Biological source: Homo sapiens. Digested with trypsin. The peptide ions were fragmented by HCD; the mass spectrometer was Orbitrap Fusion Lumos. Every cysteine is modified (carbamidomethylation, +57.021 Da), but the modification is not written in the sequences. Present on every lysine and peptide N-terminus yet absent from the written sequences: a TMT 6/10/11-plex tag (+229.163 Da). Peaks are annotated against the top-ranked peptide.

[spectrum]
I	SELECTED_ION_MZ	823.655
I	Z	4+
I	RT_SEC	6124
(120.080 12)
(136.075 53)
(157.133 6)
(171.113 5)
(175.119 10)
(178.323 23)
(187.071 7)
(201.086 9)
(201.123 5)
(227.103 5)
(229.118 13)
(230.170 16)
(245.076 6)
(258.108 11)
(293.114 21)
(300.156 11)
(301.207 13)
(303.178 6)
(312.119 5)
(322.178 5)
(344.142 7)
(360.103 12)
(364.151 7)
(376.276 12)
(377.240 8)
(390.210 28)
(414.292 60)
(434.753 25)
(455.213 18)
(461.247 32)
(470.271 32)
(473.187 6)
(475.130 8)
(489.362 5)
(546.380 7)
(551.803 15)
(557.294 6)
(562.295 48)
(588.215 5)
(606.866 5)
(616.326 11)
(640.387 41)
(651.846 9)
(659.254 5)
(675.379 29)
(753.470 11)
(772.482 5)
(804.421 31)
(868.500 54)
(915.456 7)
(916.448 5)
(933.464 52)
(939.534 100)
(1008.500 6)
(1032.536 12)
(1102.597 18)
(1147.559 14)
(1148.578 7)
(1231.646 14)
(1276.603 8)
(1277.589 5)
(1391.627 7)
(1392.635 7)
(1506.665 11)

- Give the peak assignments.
  175.119 = y1 +R | 303.178 = y2 +Q | 390.210 = y3 +S | 461.247 = y4 +A | 562.295 = y5 +T | 675.379 = y6 +L | 804.421 = y7 +E | 933.464 = y8 +E | 1032.536 = y9 +V | 1147.559 = y10 +D | 1276.603 = y11 +E | 1391.627 = y12 +D | 1506.665 = y13 +D | 301.207 = b1 +A | 414.292 = b2 +I | 640.387 = b4 +PE | 753.470 = b5 +L | 868.500 = b6 +D | 939.534 = b7 +A | 1102.597 = b8 +Y | 1231.646 = b9 +E | 915.456 = y8-H2O | 171.113 = internal-GL | 187.071 = internal-DA | 201.086 = internal-EA | 201.123 = internal-LD-CO | 227.103 = internal-PE | 229.118 = internal-LD | 245.076 = internal-DE | 258.108 = internal-AEG | 293.114 = internal-YE | 300.156 = internal-LDA | 360.103 = internal-DDE | 364.151 = internal-AYE | 455.213 = internal-PELD | 473.187 = internal-LDDE | 475.130 = internal-DDED | 136.075 = immonium Y | 230.170 = intact tag | 1392.635 = y12 isotope

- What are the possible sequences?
  AIPELDAYEAEGLALDDEDVEELTASQR
Posterior probability: 0.99

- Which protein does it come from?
  DNA replication licensing factor MCM2 (MCM2, P49736), residues 83 to 110.

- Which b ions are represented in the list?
  b1, b2, b4, b5, b6, b7, b8 and b9.

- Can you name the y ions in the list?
  y1, y2, y3, y4, y5, y6, y7, y8, y9, y10, y11, y12 and y13.

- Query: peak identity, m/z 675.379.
  Identity of m/z 675.379: y6 - the last 6 residues (LTASQR), charge 1+.